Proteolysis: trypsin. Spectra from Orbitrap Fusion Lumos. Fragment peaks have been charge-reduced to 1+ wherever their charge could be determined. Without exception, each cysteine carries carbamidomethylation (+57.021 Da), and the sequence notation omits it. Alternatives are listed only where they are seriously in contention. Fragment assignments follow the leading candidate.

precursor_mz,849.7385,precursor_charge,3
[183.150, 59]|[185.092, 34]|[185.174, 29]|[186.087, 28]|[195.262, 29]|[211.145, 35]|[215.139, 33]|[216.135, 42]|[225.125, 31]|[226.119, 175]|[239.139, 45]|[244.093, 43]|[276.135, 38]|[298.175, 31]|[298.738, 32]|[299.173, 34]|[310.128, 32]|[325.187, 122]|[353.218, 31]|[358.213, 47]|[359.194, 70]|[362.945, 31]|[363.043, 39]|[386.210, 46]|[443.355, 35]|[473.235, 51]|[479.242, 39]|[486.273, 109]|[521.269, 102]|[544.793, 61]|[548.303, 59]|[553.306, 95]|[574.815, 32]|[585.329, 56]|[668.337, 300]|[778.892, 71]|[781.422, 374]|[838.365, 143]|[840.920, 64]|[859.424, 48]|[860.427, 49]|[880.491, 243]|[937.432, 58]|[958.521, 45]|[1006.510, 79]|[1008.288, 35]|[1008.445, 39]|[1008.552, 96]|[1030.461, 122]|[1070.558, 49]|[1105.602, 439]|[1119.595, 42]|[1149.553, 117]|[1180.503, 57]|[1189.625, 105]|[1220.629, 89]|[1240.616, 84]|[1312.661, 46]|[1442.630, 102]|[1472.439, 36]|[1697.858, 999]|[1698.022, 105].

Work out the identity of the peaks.
521.269	y5
668.337	y6 +F
781.422	y7 +L
880.491	y8 +V
1008.552	y9 +Q
1105.602	y10 +P
553.306	y10^2+
1220.629	y11 +D
185.092	b2 +SP
298.175	b3 +L
838.365	b7
937.432	b8 +V
544.793	y10-NH3^2+
325.187	int PQV

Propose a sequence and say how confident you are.
SPLYDFDVNEFDPQVLFSTGTR
P(correct): 99%

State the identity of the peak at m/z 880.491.
Peak at m/z 880.491, assigned y8: the last 8 residues (VLFSTGTR), charge 1+.

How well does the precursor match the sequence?
We calculate m/z 849.7395, so the error is -1.1 ppm.

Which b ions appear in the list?
b2, b3, b7 and b8.